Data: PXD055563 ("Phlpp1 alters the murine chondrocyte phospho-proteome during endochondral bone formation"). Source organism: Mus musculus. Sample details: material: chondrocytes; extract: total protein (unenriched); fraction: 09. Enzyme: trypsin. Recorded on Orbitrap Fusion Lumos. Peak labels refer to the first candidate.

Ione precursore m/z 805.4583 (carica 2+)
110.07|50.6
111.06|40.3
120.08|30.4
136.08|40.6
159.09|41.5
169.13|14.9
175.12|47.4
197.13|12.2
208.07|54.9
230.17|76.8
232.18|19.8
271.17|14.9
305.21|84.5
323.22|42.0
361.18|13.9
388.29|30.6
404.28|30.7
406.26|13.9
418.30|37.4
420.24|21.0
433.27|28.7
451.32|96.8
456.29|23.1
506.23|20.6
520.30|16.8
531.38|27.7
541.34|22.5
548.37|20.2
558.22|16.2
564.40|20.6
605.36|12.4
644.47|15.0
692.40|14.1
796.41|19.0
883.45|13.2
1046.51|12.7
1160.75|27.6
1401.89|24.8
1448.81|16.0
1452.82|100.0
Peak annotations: y1 at 451.32; y2 at 564.40; b1 at 433.27; b2 at 520.30; b4 at 796.41; b5 at 883.45; b6 at 1046.51; F immonium at 120.08; Y immonium at 136.08; tag ion at 305.21
Putative peptide: [TMTpro]-QSFESYLK[TMTpro] (confidence 0.99)
Modifications: a TMTpro tag on the N-terminus and a TMTpro tag on K8 | Chemical formula: C62[13C]14H118N12[15N]4O21 | Calculated monoisotopic mass: 1608.9009 Da | Error: +0.7 ppm | Bonds covered: 6 of 7 | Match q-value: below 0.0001 | Source protein: Integrator complex subunit 6 (Ints6, Q6PCM2) | Residues: 410-417 | Protein's organism: Mus musculus